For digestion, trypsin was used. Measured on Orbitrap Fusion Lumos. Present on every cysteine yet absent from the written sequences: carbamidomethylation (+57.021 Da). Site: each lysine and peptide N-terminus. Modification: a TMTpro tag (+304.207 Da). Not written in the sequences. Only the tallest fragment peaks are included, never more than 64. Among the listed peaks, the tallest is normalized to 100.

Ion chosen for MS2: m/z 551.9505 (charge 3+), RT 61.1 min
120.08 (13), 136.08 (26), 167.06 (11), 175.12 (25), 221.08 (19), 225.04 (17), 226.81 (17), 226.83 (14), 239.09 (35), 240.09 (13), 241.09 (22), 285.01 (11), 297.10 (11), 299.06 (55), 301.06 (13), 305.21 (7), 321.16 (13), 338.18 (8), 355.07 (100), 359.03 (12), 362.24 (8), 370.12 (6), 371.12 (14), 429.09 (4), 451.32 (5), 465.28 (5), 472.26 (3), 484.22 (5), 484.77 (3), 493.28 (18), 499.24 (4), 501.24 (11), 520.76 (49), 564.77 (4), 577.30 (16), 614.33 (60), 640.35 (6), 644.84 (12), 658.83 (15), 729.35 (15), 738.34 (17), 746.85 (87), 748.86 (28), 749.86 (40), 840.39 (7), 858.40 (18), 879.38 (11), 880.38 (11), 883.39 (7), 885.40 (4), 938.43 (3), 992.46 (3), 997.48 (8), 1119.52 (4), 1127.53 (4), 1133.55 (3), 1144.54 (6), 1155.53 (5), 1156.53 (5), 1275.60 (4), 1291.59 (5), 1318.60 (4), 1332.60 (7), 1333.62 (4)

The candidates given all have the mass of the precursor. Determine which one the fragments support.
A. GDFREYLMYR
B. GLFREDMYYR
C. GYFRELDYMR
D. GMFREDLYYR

Best fit: D

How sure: 0.99
Matched peaks:
120.08	imm. F
136.08	imm. Y
175.12	y1
305.21	intact tag
321.16	y2-NH3
338.18	y2
362.24	b1
465.28	a2
484.22	y3-NH3
493.28	b2
499.24	y7-NH3++
501.24	y3
520.76	b6++
577.30	b7++
614.33	y4
640.35	b3
658.83	b8++
729.35	y5
840.39	y6-H2O
858.40	y6
997.48	y7-NH3
1144.54	y8-NH3